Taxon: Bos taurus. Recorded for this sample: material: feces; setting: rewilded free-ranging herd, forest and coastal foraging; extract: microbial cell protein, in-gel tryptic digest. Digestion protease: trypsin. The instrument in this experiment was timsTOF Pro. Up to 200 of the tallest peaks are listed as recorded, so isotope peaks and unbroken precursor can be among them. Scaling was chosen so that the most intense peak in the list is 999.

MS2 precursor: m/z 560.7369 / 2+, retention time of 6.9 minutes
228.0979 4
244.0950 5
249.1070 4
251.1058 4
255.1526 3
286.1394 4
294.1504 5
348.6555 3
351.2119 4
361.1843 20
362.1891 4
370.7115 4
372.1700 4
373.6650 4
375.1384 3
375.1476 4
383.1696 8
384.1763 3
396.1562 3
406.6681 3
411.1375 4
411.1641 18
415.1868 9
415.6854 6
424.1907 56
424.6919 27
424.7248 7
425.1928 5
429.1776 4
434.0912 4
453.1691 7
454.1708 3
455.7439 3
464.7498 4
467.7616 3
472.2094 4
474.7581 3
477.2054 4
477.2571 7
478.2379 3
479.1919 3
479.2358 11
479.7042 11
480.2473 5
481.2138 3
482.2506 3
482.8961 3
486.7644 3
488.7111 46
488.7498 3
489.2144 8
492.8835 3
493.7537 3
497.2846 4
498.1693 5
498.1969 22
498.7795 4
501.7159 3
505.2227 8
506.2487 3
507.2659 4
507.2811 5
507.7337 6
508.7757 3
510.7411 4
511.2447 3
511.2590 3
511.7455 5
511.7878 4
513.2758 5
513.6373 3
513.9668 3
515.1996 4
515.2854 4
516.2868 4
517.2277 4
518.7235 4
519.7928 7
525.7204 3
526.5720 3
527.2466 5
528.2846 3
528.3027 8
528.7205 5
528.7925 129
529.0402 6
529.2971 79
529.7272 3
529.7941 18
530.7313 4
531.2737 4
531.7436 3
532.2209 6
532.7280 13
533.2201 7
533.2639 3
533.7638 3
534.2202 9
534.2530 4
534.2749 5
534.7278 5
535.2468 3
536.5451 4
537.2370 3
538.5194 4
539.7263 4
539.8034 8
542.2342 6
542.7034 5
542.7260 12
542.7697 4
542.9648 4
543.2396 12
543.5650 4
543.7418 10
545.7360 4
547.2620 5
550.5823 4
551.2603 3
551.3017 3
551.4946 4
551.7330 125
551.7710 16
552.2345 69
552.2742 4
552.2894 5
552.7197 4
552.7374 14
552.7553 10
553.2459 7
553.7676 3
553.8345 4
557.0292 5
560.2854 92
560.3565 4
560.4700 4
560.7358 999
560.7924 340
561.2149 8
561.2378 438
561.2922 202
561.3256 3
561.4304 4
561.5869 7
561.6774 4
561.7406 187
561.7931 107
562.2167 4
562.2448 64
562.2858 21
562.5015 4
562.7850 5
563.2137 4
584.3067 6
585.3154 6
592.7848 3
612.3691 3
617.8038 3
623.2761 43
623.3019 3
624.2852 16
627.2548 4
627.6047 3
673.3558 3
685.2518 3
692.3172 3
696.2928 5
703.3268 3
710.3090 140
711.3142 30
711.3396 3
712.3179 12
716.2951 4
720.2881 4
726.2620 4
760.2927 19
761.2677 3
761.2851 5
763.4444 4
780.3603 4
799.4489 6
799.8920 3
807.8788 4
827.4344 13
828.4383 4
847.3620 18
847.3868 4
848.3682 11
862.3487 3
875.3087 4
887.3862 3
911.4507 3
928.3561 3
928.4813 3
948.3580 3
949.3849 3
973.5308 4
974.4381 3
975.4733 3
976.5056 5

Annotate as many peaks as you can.
361.1843 y(3) +GER; 623.2761 y(5) +FD; 710.3090 y(6) +S; 847.3620 y(7) +H; 424.1907 y(7)++; 488.7111 y(8)++ +E; 532.2209 y(9)++ +S; 411.1641 b(4); 498.1969 b(5) +S; 760.2927 b(7) +FD; 415.1868 y(7)-H2O++; 479.7042 y(8)-H2O++; 627.2548 b(6)-H2O; 928.3561 b(9)-H2O; 383.1696 a(4); 551.7330 precursor-H2O++; 560.7358 precursor++; 372.1700 int. HSF; 362.1891 y(3) iso1; 384.1763 a(4) iso1; 415.6854 y(7)-H2O++ iso1; 424.6919 y(7)++ iso1; 425.1928 y(7)++ iso2; 489.2144 y(8)++ iso1; 552.2345 precursor-H2O++ iso1; 561.2378 precursor++ iso1; 624.2852 y(5) iso1; 711.3142 y(6) iso1; 712.3179 y(6) iso2; 848.3682 y(7) iso1

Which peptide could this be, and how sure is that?
#1 GSEHSFDGER - 99%

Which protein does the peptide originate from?
Carbonic anhydrase 4 (CA4, Q95323), residues 125 to 134.